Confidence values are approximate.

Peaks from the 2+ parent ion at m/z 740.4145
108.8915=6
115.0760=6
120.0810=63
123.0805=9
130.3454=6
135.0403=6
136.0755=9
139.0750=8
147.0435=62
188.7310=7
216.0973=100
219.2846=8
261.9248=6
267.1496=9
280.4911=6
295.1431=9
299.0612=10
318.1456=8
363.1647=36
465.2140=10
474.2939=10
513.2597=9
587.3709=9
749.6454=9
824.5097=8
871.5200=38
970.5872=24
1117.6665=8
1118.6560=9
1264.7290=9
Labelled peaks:
- y4, 474.2939
- y5, 587.3709
- y8, 871.5200
- y9, 970.5872
- y10, 1117.6665
- y11, 1264.7290
- b2, 216.0973
- b3, 363.1647
- internal FF-CO, 267.1496
- internal FF, 295.1431
- immonium F, 120.0810
Assignment: TNFFVNGLLDLVK - 99%
Formula: C70H110N16O19 | Calculated monoisotopic mass: 1478.8133 Da | Explained intensity: 61% | Backbone bonds with an ion: 6 of 12 | Source protein: E3 ubiquitin-protein ligase TRIM56 (Trim56, Q80VI1) | Protein's organism: Mus musculus

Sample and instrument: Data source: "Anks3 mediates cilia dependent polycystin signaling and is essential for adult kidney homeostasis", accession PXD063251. The sample material stems from Mus musculus. Recorded for this sample: strain: Pkd1 flox/flox; Pax8rtTA; TetOCre; material: primary kidney cell culture; extract: anti-Anks3 immunoprecipitate, 75 kDa gel band. The peptides come from proteins digested with trypsin. Which instrument? Q Exactive Plus.